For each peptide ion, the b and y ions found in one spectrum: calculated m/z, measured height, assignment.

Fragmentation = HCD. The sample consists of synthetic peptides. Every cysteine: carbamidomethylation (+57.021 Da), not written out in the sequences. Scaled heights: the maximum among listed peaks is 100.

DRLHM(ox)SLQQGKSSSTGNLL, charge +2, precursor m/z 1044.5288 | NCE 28
272.135/7 b2
385.219/7 b3
517.298/6 y5
522.278/15 b4
669.314/11 b5
691.362/5 y7
756.346/5 b6
778.394/17 y8
786.383/6 b14++
836.907/11 b15++
865.418/11 b16++
869.430/20 b7
906.489/6 y9
922.439/46 b17++
963.511/20 y10
978.981/100 b18++
987.015/49 y18++
997.488/19 b8
1125.547/26 b9
1310.663/12 b11

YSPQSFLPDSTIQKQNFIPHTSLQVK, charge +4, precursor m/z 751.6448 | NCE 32
147.113/8 y1
246.181/6 y2
251.103/11 b2
374.240/3 y3
406.735/7 y7++
455.261/43 y8++
487.324/3 y4
511.803/2 y9++
574.356/5 y5
594.340/1 y15+++
657.034/5 y17+++
675.404/19 y6
695.376/1 y18+++
706.388/4 y12++
727.727/32 y19+++
765.422/8 y20+++
770.436/13 y13++
812.462/10 y7
814.444/3 y21+++
823.398/1 b7
834.465/8 y14++
843.455/8 y22+++
886.141/2 y23+++
891.007/4 y15++
909.515/100 y8
918.492/4 y24+++
941.531/3 y16++
947.503/2 y25+++
985.047/5 y17++
1022.599/7 y9
1042.560/5 y18++
1091.087/37 y19++
1147.629/4 y20++
1169.668/2 y10
1215.608/2 b21++
1264.679/3 y22++
1283.711/3 y11
1411.769/2 y12

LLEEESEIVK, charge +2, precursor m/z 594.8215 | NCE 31
147.113/21 y1
227.175/62 b2
246.181/11 y2
352.695/1 y6++
356.218/9 b3
359.265/9 y3
481.737/2 y8++
485.261/3 b4
488.308/4 y4
538.280/9 y9++
575.340/17 y5
614.303/1 b5
701.335/2 b6
704.383/18 y6
830.378/3 b7
833.425/37 y7
962.468/100 y8
1075.552/18 y9

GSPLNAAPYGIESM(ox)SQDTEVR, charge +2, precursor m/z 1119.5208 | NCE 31
175.119/7 y1
242.114/5 b3
274.187/9 y2
355.198/5 b4
403.230/6 y3
469.241/6 b5
504.278/18 y4
540.278/16 b6
611.315/25 b7
619.305/5 y5
684.309/1 y12++
708.367/1 b8
747.363/3 y6
765.841/1 y13++
814.367/32 y14++
834.395/7 y7
849.886/8 y15++
871.431/2 b9
928.452/1 b10
942.426/1 y17++
981.431/3 y8
1041.536/2 b11
1047.494/6 y19++
1068.463/12 y9
1197.505/15 y10
1310.589/5 y11
1367.611/16 y12
1530.674/6 y13
1627.727/100 y14
1698.764/15 y15
1769.801/6 y16
1883.844/2 y17

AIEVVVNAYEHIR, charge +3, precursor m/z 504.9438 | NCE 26
175.119/11 y1
185.128/59 b2
288.203/6 y2
314.171/22 b3
413.239/9 b4
425.262/11 y3
451.728/36 y7++
501.262/55 y8++
550.796/65 y9++
554.305/18 y4
600.330/52 y10++
664.852/100 y11++
717.368/27 y5
788.405/29 y6
902.448/61 y7
1001.516/39 y8
1100.585/13 y9

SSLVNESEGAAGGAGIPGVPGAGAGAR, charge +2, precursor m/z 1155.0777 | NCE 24
175.119/2 y1
246.156/1 y2
288.155/2 b3
303.178/3 y3
374.215/1 y4
387.224/2 b4
431.236/4 y5
501.267/1 b5
502.273/1 y6
559.295/1 y7
630.309/3 b6
656.347/70 y8
717.341/1 b7
755.416/2 y9
812.437/2 y10
840.427/1 y21++
846.384/2 b8
903.405/1 b9
904.948/1 y22++
909.490/100 y11
961.969/1 y23++
974.443/5 b10
1022.574/2 y12
1045.480/6 b11
1068.046/1 y25++
1079.596/10 y13
1102.501/2 b12
1150.633/3 y14
1159.523/2 b13
1207.654/4 y15
1230.560/5 b14
1264.676/12 y16
1287.581/5 b15
1335.713/8 y17
1400.665/19 b16
1406.750/2 y18
1463.771/4 y19
1497.718/1 b17
1554.740/1 b18
1592.814/2 y20
1653.808/6 b19
1679.846/2 y21
1750.861/1 b20
1808.889/1 y22
1922.932/1 y23

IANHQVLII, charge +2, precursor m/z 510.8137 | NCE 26
132.102/23 y1
185.128/1 b2
245.186/24 y2
282.648/1 b5++
332.182/12 b6++
358.270/1 y3
388.724/20 b7++
436.230/2 b4
445.266/4 b8++
564.289/6 b5
663.357/42 b6
776.441/100 b7
836.499/1 y7
889.525/29 b8
907.536/1 y8

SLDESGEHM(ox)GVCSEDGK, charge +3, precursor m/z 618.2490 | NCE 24
147.113/1 y1
201.123/21 b2
204.134/4 y2
316.150/6 b3
445.193/1 b4
532.225/1 b5
535.236/1 y5
568.229/3 y10++
589.246/4 b6
661.261/7 y12++
695.266/3 y6
704.777/18 y13++
769.298/13 y14++
826.812/100 y15++
851.356/2 y8

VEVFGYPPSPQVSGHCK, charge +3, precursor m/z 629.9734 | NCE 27
147.113/1 y1
229.118/29 b2
307.143/2 y2
328.187/8 b3
456.721/5 y8++
475.255/1 b4
500.237/1 y9++
501.224/1 y4
532.277/1 b5
548.764/2 y10++
597.290/100 y11++
678.822/4 y12++
687.324/1 y6
695.340/2 b6
707.333/5 y13++
780.867/9 y14++
792.393/1 b7
815.383/1 y7
830.401/4 y15++
894.922/1 y16++
912.436/5 y8
976.477/1 b9
999.468/1 y9
1096.520/6 y10
1193.573/7 y11
1413.658/1 y13

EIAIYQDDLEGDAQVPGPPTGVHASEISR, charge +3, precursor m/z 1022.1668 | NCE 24
175.119/4 y1
243.134/6 b2
296.158/6 y5++
314.171/15 b3
427.255/6 b4
590.318/2 b5
625.828/10 y12++
654.339/4 y13++
702.865/100 y14++
752.399/13 y15++
799.406/2 y7
833.404/2 b7
851.947/3 y17++
937.971/7 y19++
1002.493/11 y20++
1061.515/3 b9
1116.548/8 y22++
1174.062/11 y23++
1202.077/2 b23++
1237.595/3 b24++
1238.091/12 y24++
1250.649/2 y12
1319.623/41 y25++
1362.606/3 b12
1376.165/12 y26++
1404.723/23 y14
1411.683/16 y27++
1660.770/6 b15

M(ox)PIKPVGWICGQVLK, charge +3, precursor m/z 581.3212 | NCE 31
147.113/25 y1
244.166/2 y4++
245.095/4 b2
260.197/14 y2
352.692/10 y6++
358.180/6 b3
359.265/5 y3
409.234/7 y7++
463.252/15 b8++
487.324/2 y4
502.273/3 y8++
519.794/4 b9++
544.345/31 y5
628.845/4 y11++
682.396/5 b6
692.349/5 b12++
692.892/7 y12++
704.376/100 y6
739.417/8 b7
749.434/5 y13++
797.961/6 y14++
817.460/36 y7
925.496/14 b8
1038.580/4 b9
1060.561/6 y9
1159.629/2 y10
1256.682/7 y11